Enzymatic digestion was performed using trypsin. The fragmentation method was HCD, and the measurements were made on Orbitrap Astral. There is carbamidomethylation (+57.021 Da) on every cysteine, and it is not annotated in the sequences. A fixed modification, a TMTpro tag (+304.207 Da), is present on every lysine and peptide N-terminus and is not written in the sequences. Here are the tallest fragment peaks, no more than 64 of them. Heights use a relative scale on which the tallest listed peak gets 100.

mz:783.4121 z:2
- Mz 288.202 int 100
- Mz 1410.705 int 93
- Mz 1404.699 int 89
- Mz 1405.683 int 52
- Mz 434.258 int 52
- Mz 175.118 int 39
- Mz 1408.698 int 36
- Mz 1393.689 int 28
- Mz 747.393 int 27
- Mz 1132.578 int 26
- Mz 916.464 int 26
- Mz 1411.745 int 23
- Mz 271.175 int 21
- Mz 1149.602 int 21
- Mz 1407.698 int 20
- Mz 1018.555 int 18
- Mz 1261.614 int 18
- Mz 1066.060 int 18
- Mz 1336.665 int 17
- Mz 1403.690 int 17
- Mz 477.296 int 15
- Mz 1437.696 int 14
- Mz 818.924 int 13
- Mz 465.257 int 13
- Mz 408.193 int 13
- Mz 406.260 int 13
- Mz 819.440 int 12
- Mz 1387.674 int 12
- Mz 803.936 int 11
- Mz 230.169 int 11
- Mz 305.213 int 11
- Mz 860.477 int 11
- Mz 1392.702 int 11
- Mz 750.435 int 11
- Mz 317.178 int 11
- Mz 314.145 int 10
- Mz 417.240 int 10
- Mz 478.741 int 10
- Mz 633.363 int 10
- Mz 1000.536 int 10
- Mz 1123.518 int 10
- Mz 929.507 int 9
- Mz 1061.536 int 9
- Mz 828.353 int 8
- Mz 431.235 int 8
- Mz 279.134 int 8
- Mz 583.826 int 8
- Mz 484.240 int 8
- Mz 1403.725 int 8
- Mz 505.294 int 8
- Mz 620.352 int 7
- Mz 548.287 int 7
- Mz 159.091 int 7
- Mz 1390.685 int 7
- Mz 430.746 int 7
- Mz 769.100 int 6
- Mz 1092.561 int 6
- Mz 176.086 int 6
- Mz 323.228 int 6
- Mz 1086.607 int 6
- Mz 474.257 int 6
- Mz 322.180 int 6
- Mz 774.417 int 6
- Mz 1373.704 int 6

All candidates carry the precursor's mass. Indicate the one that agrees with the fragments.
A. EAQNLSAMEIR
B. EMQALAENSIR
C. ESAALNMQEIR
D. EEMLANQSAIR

A; EAQNLSAMEIR. Counting the matched b and y ions gives 14 for A, 4 for B, 6 for C and 4 for D.

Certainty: high
Peaks accounted for: 288.202 = y2, 434.258 = b1, 175.118 = y1, 747.393 = b4, 1132.578 = y10, 916.464 = y8-NH3, 271.175 = y2-NH3, 1149.602 = b8, 1018.555 = b7, 1261.614 = b9-NH3, 477.296 = a2, 406.260 = a1, 819.440 = y7, 305.213 = tag ion, 860.477 = b5, 314.145 = internal AQN, 417.240 = y3, 633.363 = b3, 1000.536 = b7-H2O, 929.507 = b6-H2O, 1061.536 = y9, 505.294 = b2, 548.287 = y4, 774.417 = precursor-H2O²⁺, 1373.704 = b10-H2O